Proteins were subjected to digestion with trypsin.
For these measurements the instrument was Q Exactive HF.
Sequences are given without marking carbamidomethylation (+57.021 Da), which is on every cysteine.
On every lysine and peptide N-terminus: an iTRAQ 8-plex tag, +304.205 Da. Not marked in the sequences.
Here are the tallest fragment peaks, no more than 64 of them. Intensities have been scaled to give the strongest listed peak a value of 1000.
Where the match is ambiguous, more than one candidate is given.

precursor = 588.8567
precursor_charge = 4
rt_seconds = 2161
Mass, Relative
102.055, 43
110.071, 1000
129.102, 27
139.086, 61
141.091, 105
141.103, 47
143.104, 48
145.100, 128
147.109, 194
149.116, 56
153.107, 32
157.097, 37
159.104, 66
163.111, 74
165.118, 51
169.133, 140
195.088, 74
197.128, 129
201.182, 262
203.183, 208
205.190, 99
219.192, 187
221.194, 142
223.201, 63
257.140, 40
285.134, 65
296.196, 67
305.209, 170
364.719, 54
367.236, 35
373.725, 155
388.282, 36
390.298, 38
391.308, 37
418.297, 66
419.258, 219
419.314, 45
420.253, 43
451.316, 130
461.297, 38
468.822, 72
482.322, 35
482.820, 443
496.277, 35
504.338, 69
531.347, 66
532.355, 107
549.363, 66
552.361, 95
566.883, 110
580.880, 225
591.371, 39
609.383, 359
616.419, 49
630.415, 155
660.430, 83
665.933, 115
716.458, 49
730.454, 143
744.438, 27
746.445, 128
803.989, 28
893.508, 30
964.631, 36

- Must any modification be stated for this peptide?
  No reportable modification.

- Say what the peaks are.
  102.055 (imm(E)); 110.071 (imm(H)); 169.133 (int(PV-CO)); 195.088 (int(HG)); 197.128 (int(PV)); 257.140 (int(FH-CO)); 285.134 (int(FH)); 296.196 (int(PVV)); 305.209 (cleaved tag); 364.719 (y4-H2O++); 373.725 (y4++); 451.316 (y1); 482.820 (b3++); 496.277 (int(PVVAE)); 504.338 (a2); 531.347 (b4++); 552.361 (y2); 580.880 (b5++); 591.371 (y3-H2O); 609.383 (y3); 630.415 (b6++); 665.933 (b7++); 730.454 (b8++); 746.445 (y4); 803.989 (b9++); 893.508 (y5); 964.631 (b3)

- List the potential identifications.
  NLKPVVAEFHGTK
Confidence in the match: confident, 99%
Next best: -

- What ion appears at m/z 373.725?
  m/z 373.725 = y4++; the last 4 residues (HGTK), charge 2+.

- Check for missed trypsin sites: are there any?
  None.